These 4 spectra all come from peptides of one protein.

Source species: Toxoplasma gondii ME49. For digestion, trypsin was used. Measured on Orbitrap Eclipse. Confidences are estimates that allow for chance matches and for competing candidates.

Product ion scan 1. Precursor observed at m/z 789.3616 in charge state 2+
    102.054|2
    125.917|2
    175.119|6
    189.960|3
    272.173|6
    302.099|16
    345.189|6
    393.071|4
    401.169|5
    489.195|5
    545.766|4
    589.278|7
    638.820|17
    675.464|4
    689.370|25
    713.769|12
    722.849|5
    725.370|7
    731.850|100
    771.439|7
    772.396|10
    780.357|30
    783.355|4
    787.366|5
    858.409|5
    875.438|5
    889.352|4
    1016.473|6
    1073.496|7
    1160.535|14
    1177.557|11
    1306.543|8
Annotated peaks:
  731.85 y(15)²⁺
  780.36 precursor-H2O²⁺
  689.37 y(6)
  638.82 y(13)²⁺
  302.10 b(3)
  1160.54 y(12)-NH3
  1177.56 y(12)
  1306.54 b(14)
  589.28 y(12)²⁺
  1073.50 y(11)-NH3
  1016.47 y(10)-NH3
  175.12 y(1)
  272.17 y(2)
  875.44 y(8)
  858.41 y(8)-NH3
  722.85 y(15)-H2O²⁺
  401.17 b(4)
  787.37 y(7)-NH3
  889.35 b(10)
  545.77 y(11)²⁺
  102.05 immonium E
Candidates:
1) DGEVSGSAADSSSRPR | 99%

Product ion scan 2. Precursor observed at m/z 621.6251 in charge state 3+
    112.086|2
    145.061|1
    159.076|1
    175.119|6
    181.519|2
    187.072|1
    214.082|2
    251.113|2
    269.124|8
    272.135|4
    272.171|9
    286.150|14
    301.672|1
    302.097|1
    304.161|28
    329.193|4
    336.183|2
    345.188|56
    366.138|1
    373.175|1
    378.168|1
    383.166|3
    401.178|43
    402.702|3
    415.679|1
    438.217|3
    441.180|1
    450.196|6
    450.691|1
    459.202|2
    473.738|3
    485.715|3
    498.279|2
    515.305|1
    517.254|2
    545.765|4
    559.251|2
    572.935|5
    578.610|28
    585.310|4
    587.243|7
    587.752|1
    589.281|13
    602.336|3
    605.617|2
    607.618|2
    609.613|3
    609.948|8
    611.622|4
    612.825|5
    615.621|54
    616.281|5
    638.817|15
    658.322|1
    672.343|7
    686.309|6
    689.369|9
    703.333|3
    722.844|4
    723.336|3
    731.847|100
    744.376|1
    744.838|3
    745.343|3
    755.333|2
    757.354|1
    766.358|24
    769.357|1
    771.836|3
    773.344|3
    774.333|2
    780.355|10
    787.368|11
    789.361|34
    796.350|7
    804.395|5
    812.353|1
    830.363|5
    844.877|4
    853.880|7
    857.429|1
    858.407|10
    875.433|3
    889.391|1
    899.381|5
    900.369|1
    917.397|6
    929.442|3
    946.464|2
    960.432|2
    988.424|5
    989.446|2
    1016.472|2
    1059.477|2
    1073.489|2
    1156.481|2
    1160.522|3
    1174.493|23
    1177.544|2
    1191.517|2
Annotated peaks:
  731.85 y(15)²⁺
  345.19 y(6)²⁺
  615.62 precursor-H2O³⁺
  401.18 b(3)
  789.36 y(16)²⁺
  578.61 y(17)³⁺
  1174.49 b(12)
  638.82 y(13)²⁺
  286.15 b(2)
  589.28 y(12)²⁺
  787.37 y(7)-NH3
  780.36 y(16)-H2O²⁺
  858.41 y(8)-NH3
  272.17 y(2)
  689.37 y(6)
  269.12 b(2)-NH3
  672.34 y(6)-NH3
  796.35 b(16)²⁺
  587.24 b(5)
  917.40 b(9)
  175.12 y(1)
  450.20 b(9)-H2O²⁺
  686.31 b(6)
  899.38 b(9)-H2O
  988.42 b(10)
  830.36 b(8)
  804.40 y(7)
  272.14 internal RD
  585.31 y(5)-NH3
  722.84 y(15)-H2O²⁺
  545.77 y(11)²⁺
  844.88 b(17)²⁺
  473.74 y(9)²⁺
  745.34 a(7)
  1160.52 y(12)-NH3
  875.43 y(8)
  485.72 b(10)-H2O²⁺
  402.70 y(7)²⁺
  773.34 b(7)
  723.34 y(15)-NH3²⁺
  703.33 y(14)²⁺
  438.22 y(8)²⁺
  383.17 b(3)-H2O
  929.44 y(9)-NH3
  602.34 y(5)
  498.28 y(4)-NH3
  459.20 b(9)²⁺
  1073.49 y(11)-NH3
  1156.48 b(12)-H2O
  1059.48 b(11)
  1016.47 y(10)-NH3
  1177.54 y(12)
  946.46 y(9)
  755.33 b(7)-H2O
  960.43 a(10)
  336.18 y(6)-H2O²⁺
  112.09 immonium R-NH3
  517.25 y(10)²⁺
  900.37 b(9)-NH3
  187.07 internal GE
  302.10 internal DGE
  301.67 y(5)²⁺
  587.75 b(12)²⁺
  812.35 b(8)-H2O
  450.69 b(9)-NH3²⁺
  159.08 internal SA
  378.17 b(7)-H2O²⁺
  145.06 internal SG
  515.31 y(4)
  857.43 y(8)-H2O
Candidates:
1) ERDGEVSGSAADSSSRPR | 99%

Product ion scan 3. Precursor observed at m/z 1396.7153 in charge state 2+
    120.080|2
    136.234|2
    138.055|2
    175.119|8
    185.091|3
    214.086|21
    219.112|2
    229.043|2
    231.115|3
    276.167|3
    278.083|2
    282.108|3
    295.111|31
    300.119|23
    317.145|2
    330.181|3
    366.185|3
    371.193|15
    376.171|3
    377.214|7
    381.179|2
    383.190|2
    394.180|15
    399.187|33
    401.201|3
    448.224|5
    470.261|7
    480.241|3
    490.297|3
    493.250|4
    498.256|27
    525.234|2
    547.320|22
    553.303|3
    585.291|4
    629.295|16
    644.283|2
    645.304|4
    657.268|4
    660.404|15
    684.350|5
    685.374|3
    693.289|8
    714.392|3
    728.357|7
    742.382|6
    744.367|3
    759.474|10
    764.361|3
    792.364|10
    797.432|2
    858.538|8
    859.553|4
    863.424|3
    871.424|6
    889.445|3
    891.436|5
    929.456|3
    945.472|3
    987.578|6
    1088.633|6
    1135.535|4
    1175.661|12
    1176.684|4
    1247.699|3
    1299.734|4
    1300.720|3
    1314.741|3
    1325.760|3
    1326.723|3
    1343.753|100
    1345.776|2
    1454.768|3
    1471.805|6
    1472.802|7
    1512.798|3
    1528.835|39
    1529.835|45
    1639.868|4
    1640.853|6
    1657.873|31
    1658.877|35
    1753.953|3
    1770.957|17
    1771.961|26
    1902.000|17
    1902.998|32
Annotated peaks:
  1343.75 y(13)
  1529.84 y(15) M+1
  1528.84 y(15)
  1658.88 y(16) M+1
  399.19 internal VPSD
  1903.00 y(18) M+1
  295.11 b(2)
  1657.87 y(16)
  498.26 internal PSDVV
  1771.96 y(17) M+1
  300.12 internal PSD
  547.32 y(5)
  1770.96 y(17)
  1902.00 y(18)
  629.30 b(6)-CH4SO
  394.18 b(3)
  660.40 y(6)
  1175.66 y(11)
  792.36 b(7)
  759.47 y(7)
  858.54 y(8)
  175.12 y(1)
  693.29 b(6)
  377.21 y(3)
  728.36 b(7)-CH4SO
  1472.80 y(14) M+1
  1088.63 y(10)
  1471.81 y(14)
  987.58 y(9)
  1640.85 y(16)-NH3
  891.44 b(8)
  585.29 internal PASTEV
  1639.87 y(16)-H2O
  330.18 b(3)-CH4SO
  276.17 y(2)
  231.12 internal VM
  1454.77 y(14)-NH3
  366.19 a(3)
  490.30 y(4)
  401.20 internal SDVV
  1326.72 y(13)-NH3
  376.17 b(3)-H2O
  185.09 internal PS
  764.36 a(7)
  1753.95 y(17)-NH3
  282.11 internal PSD-H2O
  120.08 immonium F
Candidates:
1) FM(ox)VPSDVVMLEGQPASTEVVIGLTTR | 99%

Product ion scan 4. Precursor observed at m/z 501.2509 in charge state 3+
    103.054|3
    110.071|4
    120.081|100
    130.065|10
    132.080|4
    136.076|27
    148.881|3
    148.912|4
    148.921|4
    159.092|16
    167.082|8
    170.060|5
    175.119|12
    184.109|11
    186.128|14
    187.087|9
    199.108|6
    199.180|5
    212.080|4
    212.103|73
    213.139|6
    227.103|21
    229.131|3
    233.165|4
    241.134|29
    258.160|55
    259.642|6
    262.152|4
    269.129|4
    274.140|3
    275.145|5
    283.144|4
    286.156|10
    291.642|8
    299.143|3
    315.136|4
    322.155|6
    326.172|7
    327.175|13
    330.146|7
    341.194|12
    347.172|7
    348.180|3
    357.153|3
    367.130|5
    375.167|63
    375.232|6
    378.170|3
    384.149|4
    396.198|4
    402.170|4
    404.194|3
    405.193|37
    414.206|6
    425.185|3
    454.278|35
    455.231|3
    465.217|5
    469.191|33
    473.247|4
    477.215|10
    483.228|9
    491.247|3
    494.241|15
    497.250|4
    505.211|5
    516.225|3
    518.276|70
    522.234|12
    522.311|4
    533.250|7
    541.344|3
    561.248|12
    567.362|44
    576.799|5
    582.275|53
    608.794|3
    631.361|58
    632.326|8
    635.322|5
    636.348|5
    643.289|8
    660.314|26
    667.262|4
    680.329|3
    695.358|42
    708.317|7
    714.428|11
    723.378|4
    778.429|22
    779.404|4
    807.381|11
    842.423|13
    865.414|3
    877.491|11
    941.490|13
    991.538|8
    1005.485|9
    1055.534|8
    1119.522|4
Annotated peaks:
  120.08 immonium F
  518.28 y(4)-CH4SO
  375.17 internal PNY
  631.36 y(5)-CH4SO
  258.16 a(2)
  582.28 y(4)
  695.36 y(5)
  405.19 y(3)-CH4SO
  469.19 y(3)
  136.08 immonium Y
  660.31 b(5)
  778.43 y(6)-CH4SO
  159.09 immonium W
  842.42 y(6)
  941.49 y(7)-CH4SO
  522.23 internal PNYF
  175.12 y(1)
  807.38 b(6)
  286.16 b(2)
  1005.49 y(7)
  1055.53 y(8)-CH4SO
  291.64 y(4)²⁺
  643.29 b(5)-NH3
  259.64 y(4)-CH4SO²⁺
  322.16 y(2)
  635.32 internal PNYFL
  576.80 y(9)-CH4SO²⁺
  497.25 b(4)
  1119.52 y(8)
  608.79 y(9)²⁺
  348.18 y(5)²⁺
  425.19 internal NYF
Candidates:
1) WVPNYFLLM(ox)M(ox)R | 99%

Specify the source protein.
Serine/threonine-protein kinase ROP18 (ROP18, Q2PAY2).

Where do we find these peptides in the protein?
ERDGEVSGSAADSSSRPR (127-144), DGEVSGSAADSSSRPR (129-144), FMVPSDVVMLEGQPASTEVVIGLTTR (322-347), WVPNYFLLMMR (348-358).

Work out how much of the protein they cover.
55 of 554 amino acid residues (10%).